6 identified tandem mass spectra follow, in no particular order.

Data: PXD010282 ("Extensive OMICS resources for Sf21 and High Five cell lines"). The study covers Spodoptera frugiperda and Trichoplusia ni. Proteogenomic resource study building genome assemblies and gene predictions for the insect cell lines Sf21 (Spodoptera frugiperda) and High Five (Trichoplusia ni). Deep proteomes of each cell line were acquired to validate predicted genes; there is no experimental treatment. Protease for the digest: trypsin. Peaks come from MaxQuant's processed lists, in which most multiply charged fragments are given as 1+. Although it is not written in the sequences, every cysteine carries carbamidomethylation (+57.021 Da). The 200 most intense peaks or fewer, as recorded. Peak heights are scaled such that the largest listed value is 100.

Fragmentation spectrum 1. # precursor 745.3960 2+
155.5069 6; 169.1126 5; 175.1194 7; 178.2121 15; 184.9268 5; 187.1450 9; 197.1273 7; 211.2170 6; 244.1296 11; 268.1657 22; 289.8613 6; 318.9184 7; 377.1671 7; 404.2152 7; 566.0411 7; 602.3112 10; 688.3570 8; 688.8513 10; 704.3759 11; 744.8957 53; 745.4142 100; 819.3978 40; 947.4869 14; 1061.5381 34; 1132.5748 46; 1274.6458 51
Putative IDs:
  ITAAANKDEIWTR via the M+1 peak: confident, 99%
Modified residues: none; Calculated monoisotopic mass: 1487.7732 Da; Bonds covered: 9 of 12; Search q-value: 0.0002
Fragment annotation: 175.12 is y1+, 187.15 is a2+, 197.13 is b2-H2O+, 244.13 is int. KD, 268.17 is b3-H2O+, 602.31 is y10++, 688.36 is y12++, 704.38 is y5+, 744.90 is prec++, 819.40 is y6+, 947.49 is y7+, 1061.54 is y8+, 1132.57 is y9+, 1274.65 is y11+

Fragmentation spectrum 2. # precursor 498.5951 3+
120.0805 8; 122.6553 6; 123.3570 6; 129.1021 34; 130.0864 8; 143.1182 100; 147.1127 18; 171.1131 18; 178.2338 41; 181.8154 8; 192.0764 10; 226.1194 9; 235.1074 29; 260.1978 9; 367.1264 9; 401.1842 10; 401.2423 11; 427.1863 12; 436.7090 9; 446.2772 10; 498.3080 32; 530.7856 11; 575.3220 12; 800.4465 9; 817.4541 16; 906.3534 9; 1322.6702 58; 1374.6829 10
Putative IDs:
  AVDFDKEIEWLK via the M+1 peak: confident, 99%
Modified residues: none; Calculated monoisotopic mass: 1491.7609 Da; Bonds covered: 7 of 11; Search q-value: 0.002; From protein: Choline/ethanolamine kinase isoform X1 (LOC113498523, A0A7E5W153)
Fragment annotation: 120.08 is imm F, 129.10 is y1-H2O+, 130.09 is y1-NH3+, 143.12 is a2+, 147.11 is y1+, 171.11 is b2+, 260.20 is y2+, 446.28 is y3+, 530.79 is y8++, 575.32 is y4+, 817.45 is y6+, 1322.67 is y10+

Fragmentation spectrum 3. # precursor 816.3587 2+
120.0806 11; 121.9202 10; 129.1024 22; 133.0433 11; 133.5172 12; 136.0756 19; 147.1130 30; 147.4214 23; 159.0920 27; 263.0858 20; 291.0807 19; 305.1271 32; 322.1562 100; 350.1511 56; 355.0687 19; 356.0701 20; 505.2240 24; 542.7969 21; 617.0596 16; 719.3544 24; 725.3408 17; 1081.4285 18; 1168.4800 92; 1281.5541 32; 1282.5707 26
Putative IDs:
  WYLSSCDTIDENK via the M+1 peak: confident, 99%
Modified residues: only the fixed ones; Calculated monoisotopic mass: 1629.6981 Da; Bonds covered: 6 of 12; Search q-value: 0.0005; From protein: Germinal-center associated nuclear protein (LOC113504449, A0A7E5WP52)
Fragment annotation: 129.10 is y1-H2O+, 133.04 is imm C(cam), 136.08 is imm Y, 147.11 is y1+, 159.09 is imm W, 322.16 is a2+, 350.15 is b2+, 505.22 is y4+, 719.35 is y6+, 1081.43 is y9+, 1168.48 is y10+, 1281.55 is y11+

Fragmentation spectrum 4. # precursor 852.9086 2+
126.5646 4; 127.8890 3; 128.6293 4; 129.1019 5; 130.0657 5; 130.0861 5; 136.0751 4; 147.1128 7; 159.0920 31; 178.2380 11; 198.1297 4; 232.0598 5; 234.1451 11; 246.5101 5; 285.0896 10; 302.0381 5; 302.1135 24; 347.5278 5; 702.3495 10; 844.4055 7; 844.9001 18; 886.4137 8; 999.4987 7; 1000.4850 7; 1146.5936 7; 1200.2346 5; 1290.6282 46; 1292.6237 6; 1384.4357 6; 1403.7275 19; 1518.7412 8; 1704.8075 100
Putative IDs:
  WDLGSFLVDSLSESK + a sodium ion in place of a proton (+21.982 Da) (site open): probable, 90%
From protein: Flavin reductase (NADPH) (LOC113504959, A0A7E5WRL5)
Fragment annotation: 129.10 is y1-H2O+, 130.09 is y1-NH3+, 147.11 is y1+, 159.09 is imm W, 234.15 is y2+, 302.11 is b2+, 702.35 is y13++, 886.41 is y8+, 999.50 is y9+, 1290.63 is y12+, 1518.74 is y14+, 1704.81 is prec+

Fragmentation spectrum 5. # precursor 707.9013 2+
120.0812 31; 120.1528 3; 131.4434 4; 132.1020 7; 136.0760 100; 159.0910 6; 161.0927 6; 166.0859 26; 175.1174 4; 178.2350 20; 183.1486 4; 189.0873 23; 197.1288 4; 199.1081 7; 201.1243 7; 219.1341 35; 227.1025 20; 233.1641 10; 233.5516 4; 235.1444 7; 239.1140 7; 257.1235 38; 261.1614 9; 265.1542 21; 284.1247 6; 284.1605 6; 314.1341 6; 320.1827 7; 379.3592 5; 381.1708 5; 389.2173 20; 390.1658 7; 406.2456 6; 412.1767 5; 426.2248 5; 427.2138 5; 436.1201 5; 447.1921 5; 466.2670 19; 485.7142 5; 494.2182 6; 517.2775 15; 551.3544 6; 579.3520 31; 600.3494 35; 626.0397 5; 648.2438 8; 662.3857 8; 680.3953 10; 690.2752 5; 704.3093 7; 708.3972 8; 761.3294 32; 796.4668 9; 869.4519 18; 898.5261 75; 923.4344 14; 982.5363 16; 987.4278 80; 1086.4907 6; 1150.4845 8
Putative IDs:
  LFQQPPTGLITSL: confident, 99%
Modified residues: none; Calculated monoisotopic mass: 1413.7868 Da; Bonds covered: 8 of 12; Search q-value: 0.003
Fragment annotation: 120.08 is imm F, 132.10 is y1+, 201.12 is y2-H2O+, 219.13 is y2+, 233.16 is a2+, 261.16 is b2+, 320.18 is y3+, 389.22 is b3+, 466.27 is int. PPTGL, 517.28 is b4+, 579.35 is int. PPTGLI, 869.45 is b8+, 898.53 is y9+, 982.54 is b9+

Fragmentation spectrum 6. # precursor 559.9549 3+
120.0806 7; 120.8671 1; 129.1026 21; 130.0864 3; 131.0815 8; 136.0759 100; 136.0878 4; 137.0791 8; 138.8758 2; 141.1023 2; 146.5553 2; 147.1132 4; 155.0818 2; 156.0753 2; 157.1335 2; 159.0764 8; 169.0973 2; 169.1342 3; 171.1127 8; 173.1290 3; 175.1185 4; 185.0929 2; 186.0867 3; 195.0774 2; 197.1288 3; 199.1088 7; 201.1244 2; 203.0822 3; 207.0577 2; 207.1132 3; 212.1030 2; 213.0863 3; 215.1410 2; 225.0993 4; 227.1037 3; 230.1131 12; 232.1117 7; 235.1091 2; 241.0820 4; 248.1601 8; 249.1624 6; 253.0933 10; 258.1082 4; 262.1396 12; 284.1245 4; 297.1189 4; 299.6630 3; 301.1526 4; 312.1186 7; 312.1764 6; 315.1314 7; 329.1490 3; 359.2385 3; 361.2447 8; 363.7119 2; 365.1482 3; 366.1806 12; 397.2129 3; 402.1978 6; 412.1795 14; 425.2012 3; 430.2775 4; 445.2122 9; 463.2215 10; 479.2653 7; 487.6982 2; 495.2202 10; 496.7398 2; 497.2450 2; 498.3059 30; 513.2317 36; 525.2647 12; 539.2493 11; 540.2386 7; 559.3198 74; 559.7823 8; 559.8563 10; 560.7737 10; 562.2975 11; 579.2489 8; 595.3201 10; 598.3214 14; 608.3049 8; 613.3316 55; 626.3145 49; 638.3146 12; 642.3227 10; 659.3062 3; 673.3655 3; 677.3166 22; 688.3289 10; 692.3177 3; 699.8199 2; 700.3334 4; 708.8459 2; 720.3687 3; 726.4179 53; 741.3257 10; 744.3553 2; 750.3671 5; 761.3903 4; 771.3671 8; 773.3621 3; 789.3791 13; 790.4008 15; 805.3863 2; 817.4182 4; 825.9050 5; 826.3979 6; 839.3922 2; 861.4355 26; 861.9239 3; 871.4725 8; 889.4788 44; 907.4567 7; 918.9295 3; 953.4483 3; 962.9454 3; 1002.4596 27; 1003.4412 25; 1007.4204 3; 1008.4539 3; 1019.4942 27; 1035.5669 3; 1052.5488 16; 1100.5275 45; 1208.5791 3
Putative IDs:
  TPEGQIYYLN(deam)HITK: confident, 99%
Modified residues: deamidation on N10; Calculated monoisotopic mass: 1676.8410 Da; Bonds covered: 10 of 13; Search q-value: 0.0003
Fragment annotation: 129.10 is y1-H2O+, 130.09 is y1-NH3+, 136.08 is imm Y, 137.08 is imm Y isotope, 147.11 is y1+, 171.11 is a2+, 186.09 is int. GQ, 197.13 is int. IT-H2O, 199.11 is b2+, 215.14 is int. IT, 225.10 is int. N(deam)H-CO, 227.10 is int. PE, 248.16 is y2+, 253.09 is int. N(deam)H, 284.12 is int. PEG, 297.12 is int. EGQ-H2O, 315.13 is int. EGQ, 361.24 is y3+, 363.71 is y6++, 366.18 is int. LN(deam)H, 479.27 is int. LN(deam)HI, 495.22 is b5-H2O+, 498.31 is y4+, 513.23 is b5+, 525.26 is int. PEGQI, 595.32 is y5-H2O+, 598.32 is a6+, 608.30 is b6-H2O+, 613.33 is y5+, 626.31 is b6+, 659.31 is b11++, 688.33 is int. PEGQIY, 726.42 is y6+, 771.37 is b7-H2O+, 789.38 is b7+, 871.47 is y7-H2O+, 889.48 is y7+, 1052.55 is y8+